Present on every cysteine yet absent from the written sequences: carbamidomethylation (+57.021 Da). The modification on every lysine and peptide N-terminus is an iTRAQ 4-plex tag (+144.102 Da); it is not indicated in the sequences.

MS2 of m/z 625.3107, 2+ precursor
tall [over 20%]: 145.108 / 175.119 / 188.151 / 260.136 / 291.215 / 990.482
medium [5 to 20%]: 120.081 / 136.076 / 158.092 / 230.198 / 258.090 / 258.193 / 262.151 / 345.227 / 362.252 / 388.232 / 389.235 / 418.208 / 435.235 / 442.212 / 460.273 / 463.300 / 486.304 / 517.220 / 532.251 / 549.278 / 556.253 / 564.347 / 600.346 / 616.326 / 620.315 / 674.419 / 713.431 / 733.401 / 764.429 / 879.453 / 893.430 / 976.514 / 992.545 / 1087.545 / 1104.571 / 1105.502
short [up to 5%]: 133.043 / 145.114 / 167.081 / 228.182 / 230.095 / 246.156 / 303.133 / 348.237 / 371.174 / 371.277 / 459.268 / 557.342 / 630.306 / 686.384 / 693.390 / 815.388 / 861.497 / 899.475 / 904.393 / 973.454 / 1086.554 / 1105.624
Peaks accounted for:
ion	m/z
y1 +R	175.12
y3 +PY	435.24
y4 +N	549.28
y5 +A	620.32
y6 +I	733.40
y7 +C	893.43
y8 +P	990.48
b1 +D	260.14
b3 +PC	517.22
b4 +I	630.31
b6 +AN	815.39
y1-NH3	158.09
y3-NH3	418.21
y4-NH3	532.25
y8-NH3	973.45
int(PC-CO)	230.10
int(PC)	258.09
int(PCI)	371.17
int(PCIA)	442.21
int(PCIAN)	556.25
imm C(cam)	133.04
imm Y	136.08
intact tag	145.11
Top hit: DPCIANPYR
Confidence: high
Alternatives: none close
Modified residues: only the fixed ones | Chemical formula: C51[13C]3H84N15[15N]O16S | Monoisotopic mass: 1248.6043 Da | Precursor error: +2.0 ppm | Explained intensity: 51% | Bonds covered: 7 of 8 | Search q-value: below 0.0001 | Source protein: Mucin-2 (Muc5b, E9Q5I3) | Position in protein: 1075-1083 | Taxon: Mus musculus | Order not shown by the fragments: P7-Y8

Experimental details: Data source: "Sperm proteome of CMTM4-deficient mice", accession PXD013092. The sample is from Mus musculus. Conditions of this sample: material: sperm; itraq mix: Cmtm4 knockout and wild type. Peptides were produced with trypsin as the protease. Instrument of acquisition: Q Exactive.